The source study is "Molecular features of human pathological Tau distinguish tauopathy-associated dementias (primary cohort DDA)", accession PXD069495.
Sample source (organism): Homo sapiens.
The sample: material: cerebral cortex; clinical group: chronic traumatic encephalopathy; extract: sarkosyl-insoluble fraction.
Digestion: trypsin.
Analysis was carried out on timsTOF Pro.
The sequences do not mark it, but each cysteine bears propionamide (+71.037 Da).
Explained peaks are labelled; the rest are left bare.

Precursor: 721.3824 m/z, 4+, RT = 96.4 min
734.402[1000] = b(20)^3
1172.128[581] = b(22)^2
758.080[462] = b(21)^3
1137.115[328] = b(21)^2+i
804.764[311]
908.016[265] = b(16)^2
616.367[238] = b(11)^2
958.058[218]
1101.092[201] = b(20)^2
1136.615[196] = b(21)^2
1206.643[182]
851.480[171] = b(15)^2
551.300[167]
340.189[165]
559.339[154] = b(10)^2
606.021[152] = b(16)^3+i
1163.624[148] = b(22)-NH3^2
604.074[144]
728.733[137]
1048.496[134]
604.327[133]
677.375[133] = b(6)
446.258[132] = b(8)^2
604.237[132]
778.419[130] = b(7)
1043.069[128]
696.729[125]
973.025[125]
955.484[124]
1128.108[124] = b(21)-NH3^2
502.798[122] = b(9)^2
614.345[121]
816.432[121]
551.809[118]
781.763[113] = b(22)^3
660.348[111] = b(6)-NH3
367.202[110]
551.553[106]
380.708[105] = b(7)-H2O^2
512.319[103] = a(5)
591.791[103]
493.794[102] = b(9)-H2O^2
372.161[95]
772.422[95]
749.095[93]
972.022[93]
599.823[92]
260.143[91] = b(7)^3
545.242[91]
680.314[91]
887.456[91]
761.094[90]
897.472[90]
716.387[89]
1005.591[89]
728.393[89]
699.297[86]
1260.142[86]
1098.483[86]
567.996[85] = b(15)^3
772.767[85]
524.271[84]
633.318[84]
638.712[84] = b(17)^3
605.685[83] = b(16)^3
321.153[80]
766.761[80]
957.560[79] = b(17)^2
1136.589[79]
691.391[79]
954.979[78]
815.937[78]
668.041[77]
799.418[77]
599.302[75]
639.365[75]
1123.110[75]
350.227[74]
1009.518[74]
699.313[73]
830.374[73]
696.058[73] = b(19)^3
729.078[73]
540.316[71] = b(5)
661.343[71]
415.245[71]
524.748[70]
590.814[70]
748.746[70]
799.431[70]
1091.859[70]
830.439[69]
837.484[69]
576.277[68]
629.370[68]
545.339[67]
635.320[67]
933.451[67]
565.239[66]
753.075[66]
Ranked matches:
#1 SNKPIHTIILNPHVHLVGDDAACIAY - high, 99%
Theoretical neutral mass: 2881.4909 Da
Precursor mass error: +3.3 ppm
Matched intensity: 45%
Backbone bonds with an ion: 14 of 25
Species: Homo sapiens
Precursor neutral mass: 2881.500 Da
Order not fixed by the main ion series: S1-I5, P12-H15, G18-D19, C23-Y26